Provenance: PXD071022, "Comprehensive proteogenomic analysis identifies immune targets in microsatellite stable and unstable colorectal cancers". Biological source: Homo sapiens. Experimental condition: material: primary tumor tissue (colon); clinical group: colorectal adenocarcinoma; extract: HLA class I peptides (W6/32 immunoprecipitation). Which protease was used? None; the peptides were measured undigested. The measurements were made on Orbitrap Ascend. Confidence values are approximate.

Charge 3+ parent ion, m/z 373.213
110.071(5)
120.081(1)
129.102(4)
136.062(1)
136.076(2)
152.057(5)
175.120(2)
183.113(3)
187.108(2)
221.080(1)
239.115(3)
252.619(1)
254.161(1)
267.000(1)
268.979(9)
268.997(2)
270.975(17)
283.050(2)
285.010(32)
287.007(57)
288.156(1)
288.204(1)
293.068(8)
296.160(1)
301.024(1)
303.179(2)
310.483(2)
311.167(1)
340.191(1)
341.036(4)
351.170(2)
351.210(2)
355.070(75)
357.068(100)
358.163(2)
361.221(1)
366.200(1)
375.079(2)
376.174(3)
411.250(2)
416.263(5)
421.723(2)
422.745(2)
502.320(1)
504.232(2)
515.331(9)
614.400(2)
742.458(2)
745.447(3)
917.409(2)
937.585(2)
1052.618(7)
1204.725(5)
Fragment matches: 110.071 is immonium H | 239.115 is b2 | 252.619 is b4++ | 288.204 is y2 | 358.163 is b3-H2O | 376.174 is b3 | 416.263 is y3 | 504.232 is b4 | 515.331 is y4 | 614.400 is y5 | 742.458 is y6
Best candidate: THHQVVQRI
P(correct): 0.90
Modified residues: none
Molecular formula: C48H80N18O13
Matched intensity: 8%
Protein match: Na(+)/H(+) exchange regulatory cofactor NHE-RF2 (NHERF2, Q15599)
Protein positions: 68-76
Neutral mass: 1116.617 Da
Order taken from the database: T1-H2, R8-I9